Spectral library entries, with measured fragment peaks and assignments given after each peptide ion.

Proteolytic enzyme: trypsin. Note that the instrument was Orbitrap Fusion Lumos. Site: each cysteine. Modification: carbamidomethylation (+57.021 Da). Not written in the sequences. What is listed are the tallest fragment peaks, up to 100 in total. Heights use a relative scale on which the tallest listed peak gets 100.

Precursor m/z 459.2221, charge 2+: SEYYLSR
102.055 4 imm(E)
110.071 15
120.081 3
126.055 5
127.087 4
129.102 15
130.086 7
136.076 36 imm(Y)
144.066 2
147.113 11
154.050 10
155.082 5
157.134 5
158.092 4 y1-NH3+
171.076 11
171.113 4
171.149 3
173.128 4 int(LS-CO)
175.119 21 y1+
178.246 2
187.071 2
187.144 5
189.087 41 a2+
201.124 4 int(LS)
204.134 3
216.098 7
217.082 24 b2+
226.119 4
239.114 4
244.165 2
245.124 7 y2-NH3+
247.108 2
249.097 3
249.160 3 int(YL-CO)
258.109 2
258.144 2
262.147 13 y2+
267.108 11
270.145 2
277.155 2 int(YL)
288.204 2
299.062 1
299.139 15 int(YY-CO)
304.162 2
327.134 9 int(YY)
358.151 2
358.208 5 y3-NH3+
368.156 2
371.240 3
374.239 2
375.234 27 y3+
380.146 3 b3+
397.746 2
417.246 4
418.724 1
428.684 2
450.231 2
488.317 2
500.234 2
501.304 2
503.276 2
506.198 2
520.288 3 y4-H2O+
521.270 2 y4-NH3+
524.211 3
537.264 3
538.297 56 y4+
542.220 4
546.285 4
549.292 2
585.334 4
587.325 5
602.361 7
604.331 2
609.294 2
617.325 11
631.362 2
632.364 3
637.297 2
649.338 2
650.338 8
672.375 3
674.347 2
683.355 3 y5-H2O+
684.340 4 y5-NH3+
701.360 100 y5+
716.371 3
717.362 2
718.376 2
733.371 3
746.364 7
761.371 2
762.392 2
770.334 2
779.376 5
785.377 3
801.529 2
803.386 30
812.395 5 y6-H2O+
830.403 3 y6+
Confidence: high

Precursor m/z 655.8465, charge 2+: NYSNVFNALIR
120.081 2 imm(F)
136.076 19 imm(Y)
146.060 4
175.119 10 y1+
188.071 2
191.081 4
199.180 1
200.067 1
202.082 5 int(SN)
205.098 2
233.092 11
250.119 47 a2+
261.087 8 b2-NH3+
271.177 3 y2-NH3+
278.114 16 b2+
288.203 4 y2+
299.172 2 int(NAL)
301.151 3 int(SNV)
330.109 3
333.157 4 int(FNA)
347.135 5 b3-H2O+
348.123 2 b3-NH3+
365.146 4 b3+
371.240 2
375.131 3
384.262 1 y3-NH3+
401.288 4 y3+
429.184 1
444.154 1
445.137 1
446.240 1 int(FNAL)
461.180 2 b4-H2O+
462.166 2 b4-NH3+
472.325 6 y4+
474.198 1
479.189 1 b4+
523.231 1
533.238 1
546.265 1
561.233 1 b5-NH3+
569.340 3 y5-NH3+
578.258 2 b5+
586.368 17 y5+
616.276 1
633.300 2
716.410 3 y6-NH3+
733.436 62 y6+
743.422 3
744.413 1
832.504 23 y7+
842.484 4
912.492 1
929.518 4 y8-NH3+
946.543 39 y8+
957.509 1
1015.568 3 y9-H2O+
1016.548 10 y9-NH3+
1033.579 100 y9+
1043.561 1
1044.551 3
1082.563 1
1189.601 4
1196.642 2 y10+
1206.623 18
Confidence: high

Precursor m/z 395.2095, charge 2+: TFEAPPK
86.093 55
101.071 9
102.055 4 imm(E)
110.071 11
112.087 4
116.071 4
120.081 28 imm(F)
129.102 38 y1-H2O+
130.086 20 y1-NH3+
136.076 28
141.102 6
143.118 4
147.113 43 y1+
157.134 6
158.093 12
169.097 18
173.129 28
175.119 35
176.107 5
187.108 21
187.144 8
201.124 8
204.134 6
207.113 6
215.103 24
221.129 91 a2+
226.156 5 y2-H2O+
229.119 8
232.140 6
237.124 5
244.166 31 y2+
246.182 15
248.161 12
249.123 13 b2+
249.160 4
259.141 7
272.170 3
276.167 100
284.126 2
286.141 5
294.183 2
302.136 7
304.165 2
306.160 2
310.177 12
322.150 2
323.208 4 y3-H2O+
330.133 3
341.219 85 y3+
344.144 6
347.165 2
348.156 6 int(FEA)
352.198 3
353.197 6
356.160 2
357.215 6
360.161 3
369.226 2
372.132 2
374.168 5
375.225 3
378.168 2 b3+
391.193 10
411.225 3
412.255 17 y4+
413.167 2
431.178 14
446.235 3
466.245 2
474.290 10
487.251 3
504.278 9
505.266 2
512.272 7
517.309 3
523.285 7 y5-H2O+
537.278 2
541.299 11 y5+
546.249 6
549.279 8
554.303 2
557.283 3
573.357 2
574.284 2
575.316 47
588.315 4
589.320 7
605.271 2
643.292 5
657.331 3
659.324 2
660.307 3
672.339 2
673.324 3
675.330 6
676.347 27
688.371 7 y6+
690.343 55
766.422 3
981.518 3
Confidence: high

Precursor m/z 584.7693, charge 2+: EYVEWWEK
110.070 2
120.081 7
129.102 11 y1-H2O+
130.065 5
130.086 9 y1-NH3+
136.076 30 imm(Y)
141.102 3
147.113 19 y1+
153.066 2
157.133 2
159.092 37 imm(W)
159.113 2
169.097 3
170.061 2
175.119 2
176.107 2
183.113 2
183.149 1
187.087 3
199.181 4
201.124 10 int(VE-CO)
202.086 7
214.098 6
216.100 2
217.134 2
220.097 5
221.129 2
229.118 19 int(VE)
235.144 7 int(YV-CO)
240.135 6
247.108 53
258.145 24 y2-H2O+
263.140 2 int(YV)
265.118 84 a2+
270.124 3
273.136 1
275.103 11 b2-H2O+
276.156 29 y2+
280.108 2
286.139 1
288.135 8 int(EW-CO)
293.113 18 b2+
298.119 7 int(EW-H2O)
299.103 4
316.130 31 int(EW)
335.192 2
345.171 9 int(WW-CO)
347.179 1
356.135 4
357.125 2
370.174 2
373.165 12 int(WW)
375.175 2
385.151 2
392.183 3 b3+
399.206 2
415.198 14 int(VEW)
417.214 2
422.240 2
426.212 2
427.198 2
444.223 2 y3-H2O+
445.210 4 y3-NH3+
456.204 2
462.235 65 y3+
472.218 3
482.264 3
484.199 7 int(EWW-H2O)
485.192 3
489.250 2
502.209 19 int(EWW)
520.224 1
573.281 3
601.277 6 int(VEWW)
613.254 2
630.303 2 y4-H2O+
631.272 7
648.314 84 y4+
667.280 2
678.303 2
680.401 2
689.294 6 b5-H2O+
691.344 15
693.394 2
713.372 2
730.326 2
746.317 2
747.335 20
759.346 43 y5-H2O+
762.907 1
777.358 100 y5+
780.355 1
781.447 5
840.410 5
852.481 5
876.427 72 y6+
943.424 4
999.549 5
1039.483 6 y7+
1056.501 1
Confidence: high

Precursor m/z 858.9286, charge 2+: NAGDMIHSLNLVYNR
158.092 7 a2+
159.092 2
169.060 1 b2-NH3+
173.092 3
175.119 6 y1+
186.087 10 b2+
201.087 5
212.103 1
217.137 1
224.103 1
228.135 3 int(LN)
230.114 2
243.109 1 b3+
244.093 3 int(AGD)
248.161 1
251.151 2 int(IH)
254.077 2
270.109 3
272.135 3 y2-NH3+
278.116 1 int(YN)
288.120 2
289.163 3 y2+
299.137 2
304.096 2 int(GDM)
313.151 1
315.167 3 int(SLN)
324.084 2
327.204 1 int(NLV)
338.183 2 int(IHS)
340.125 1 b4-H2O+
341.110 7 b4-NH3+
358.137 21 b4+
375.134 2 int(AGDM)
382.191 1 int(MIH)
396.151 6
413.179 7
418.173 1
426.198 2
428.251 3 int(SLNL)
435.199 4 y3-NH3+
444.156 1
449.188 4
452.225 12 y3+
461.184 2 a5+
472.152 4 b5-NH3+
489.178 7 b5+
530.252 1
534.273 1 y4-NH3+
537.314 2
551.294 7 y4+
557.240 1
565.310 5
574.262 2 a6+
585.234 1 b6-NH3+
602.261 2 b6+
664.378 11 y5+
680.362 1 y11++
694.305 2
711.325 2 a7+
722.292 2 b7-NH3+
739.320 4 b7+
748.376 2
761.394 3 y6-NH3+
766.391 1 y13++
778.422 16 y6+
789.427 2
801.910 1 y14++
826.360 2 b8+
827.434 2
841.410 1
863.402 1
891.505 21 y7+
921.430 2 b9-H2O+
939.431 1 b9+
941.484 2
960.528 3 y8-H2O+
961.512 3 y8-NH3+
978.537 71 y8+
988.519 3
1005.522 3
1053.478 3 b10+
1080.559 2
1097.575 18
1115.597 100 y9+
1125.581 1
1149.552 1
1166.562 2 b11+
1168.585 3
1211.661 1 y10-NH3+
1228.682 20 y10+
1238.672 1
1331.642 4
1359.722 8 y11+
1456.714 1
1474.749 3 y12+
1517.728 4
1531.771 8 y13+
1587.688 10
1698.822 6
1715.814 23
Confidence: high